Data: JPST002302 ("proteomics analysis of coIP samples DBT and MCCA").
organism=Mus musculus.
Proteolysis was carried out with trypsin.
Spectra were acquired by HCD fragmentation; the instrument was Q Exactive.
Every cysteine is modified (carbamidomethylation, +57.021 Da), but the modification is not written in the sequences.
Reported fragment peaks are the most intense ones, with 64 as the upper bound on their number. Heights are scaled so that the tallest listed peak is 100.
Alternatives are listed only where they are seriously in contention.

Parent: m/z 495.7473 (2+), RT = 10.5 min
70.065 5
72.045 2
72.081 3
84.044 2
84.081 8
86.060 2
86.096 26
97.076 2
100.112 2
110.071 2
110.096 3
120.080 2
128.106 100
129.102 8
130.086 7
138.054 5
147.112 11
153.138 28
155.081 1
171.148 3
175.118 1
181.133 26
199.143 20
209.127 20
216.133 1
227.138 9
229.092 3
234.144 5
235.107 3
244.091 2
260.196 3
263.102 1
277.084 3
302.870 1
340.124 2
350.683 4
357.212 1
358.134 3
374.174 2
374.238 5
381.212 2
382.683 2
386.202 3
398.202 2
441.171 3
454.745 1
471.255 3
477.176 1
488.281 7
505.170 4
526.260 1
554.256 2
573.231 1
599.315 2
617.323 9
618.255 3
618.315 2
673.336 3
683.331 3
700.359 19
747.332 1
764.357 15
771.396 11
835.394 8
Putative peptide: (+42.01)-LAM(+15.99)ENNIK
Estimated probability: 85%
PTMs: acetylation on the N-terminus and oxidation on M3
Elemental formula: C41H71N11O15S
Calculated mass: 989.4852 Da
Mass error: -5.2 ppm
Backbone bonds with an ion: 7 of 7
Protein's organism: Mus musculus
Observed mass: 989.480 Da
Stretches of unproven order: none
Assignments:
147.11 y1
260.20 y2
374.24 y3
488.28 y4
617.32 y5
764.36 y6
382.68 y6 2+
835.39 y7
227.14 b2
374.17 b3
129.10 y1-H2O
130.09 y1-NH3
357.21 y3-NH3
471.26 y4-NH3
599.32 y5-H2O
700.36 y6-CH4SO
747.33 y6-NH3
350.68 y6-CH4SO 2+
771.40 y7-CH4SO
209.13 b2-H2O
128.11 a1
199.14 a2
229.09 NN internal
244.09 EN internal
277.08 M(+15.99)E internal
340.12 ENN-H2O internal
358.13 ENN internal
505.17 M(+15.99)ENN internal
84.04 immonium E-H2O
84.08 immonium K-NH3
86.10 immonium L/I